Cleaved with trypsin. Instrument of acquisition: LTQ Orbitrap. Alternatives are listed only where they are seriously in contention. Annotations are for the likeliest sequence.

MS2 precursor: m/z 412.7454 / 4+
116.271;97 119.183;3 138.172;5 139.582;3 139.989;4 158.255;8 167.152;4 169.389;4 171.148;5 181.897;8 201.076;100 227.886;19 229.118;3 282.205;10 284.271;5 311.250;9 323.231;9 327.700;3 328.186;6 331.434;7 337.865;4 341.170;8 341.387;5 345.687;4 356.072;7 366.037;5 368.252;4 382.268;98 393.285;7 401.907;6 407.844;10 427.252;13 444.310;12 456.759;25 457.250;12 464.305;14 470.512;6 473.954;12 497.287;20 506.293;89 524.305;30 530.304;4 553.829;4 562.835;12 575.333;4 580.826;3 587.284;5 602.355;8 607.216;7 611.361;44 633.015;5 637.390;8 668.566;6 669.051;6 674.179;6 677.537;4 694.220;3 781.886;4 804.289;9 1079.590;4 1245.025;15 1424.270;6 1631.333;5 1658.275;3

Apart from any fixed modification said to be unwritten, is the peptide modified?
None to report.

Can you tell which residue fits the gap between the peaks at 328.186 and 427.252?
Spacing 99.066 -> valine (V), residue mass 99.068.

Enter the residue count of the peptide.
Residues: 15.

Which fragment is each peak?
{"y5": 575.33, "y8(2+) +SHL": 456.76, "y9(2+) +V": 506.29, "y9(3+)": 337.87, "y10(2+) +L": 562.84, "y11(2+) +P": 611.36, "y13(3+) +VV": 473.95, "b2 +DI": 229.12, "b3 +V": 328.19, "b4 +V": 427.25, "b5 +P": 524.31, "b6 +L": 637.39, "y9-H2O(2+)": 497.29, "y10-H2O(2+)": 553.83, "y11-H2O(2+)": 602.36}

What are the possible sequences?
DIVVPLVSHLIDSLK [secure]